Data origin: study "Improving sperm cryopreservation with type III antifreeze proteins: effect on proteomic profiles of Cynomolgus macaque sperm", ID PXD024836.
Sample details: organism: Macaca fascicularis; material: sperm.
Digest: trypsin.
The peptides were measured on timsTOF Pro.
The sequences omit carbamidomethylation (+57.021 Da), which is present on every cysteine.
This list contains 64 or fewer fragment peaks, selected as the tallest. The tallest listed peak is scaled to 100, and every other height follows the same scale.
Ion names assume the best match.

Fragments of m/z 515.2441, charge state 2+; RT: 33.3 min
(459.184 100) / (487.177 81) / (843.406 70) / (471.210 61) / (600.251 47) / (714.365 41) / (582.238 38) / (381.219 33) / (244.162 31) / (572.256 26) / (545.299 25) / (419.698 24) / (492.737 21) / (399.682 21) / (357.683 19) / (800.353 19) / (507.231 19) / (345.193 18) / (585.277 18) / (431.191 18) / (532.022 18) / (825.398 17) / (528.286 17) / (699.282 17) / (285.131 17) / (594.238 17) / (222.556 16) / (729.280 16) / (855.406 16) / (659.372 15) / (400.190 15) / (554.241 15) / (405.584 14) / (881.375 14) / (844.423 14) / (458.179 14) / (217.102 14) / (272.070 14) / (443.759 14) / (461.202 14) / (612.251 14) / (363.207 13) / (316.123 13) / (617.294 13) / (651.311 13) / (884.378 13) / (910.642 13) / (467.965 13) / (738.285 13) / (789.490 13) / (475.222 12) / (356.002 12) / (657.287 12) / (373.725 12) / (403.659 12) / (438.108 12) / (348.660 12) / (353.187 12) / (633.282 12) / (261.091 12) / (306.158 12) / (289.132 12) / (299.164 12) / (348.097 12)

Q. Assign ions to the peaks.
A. {"y2": 244.162, "y3": 381.219, "y4": 528.286, "y5": 714.365, "y5^2": 357.683, "y6": 843.406, "b2": 316.123, "y3-H2O": 363.207, "y6-H2O": 825.398}

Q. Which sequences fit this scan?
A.
- WEWFHPK: 98%

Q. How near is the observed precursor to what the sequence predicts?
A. The error is -12.8 ppm relative to the theoretical m/z of 515.2507.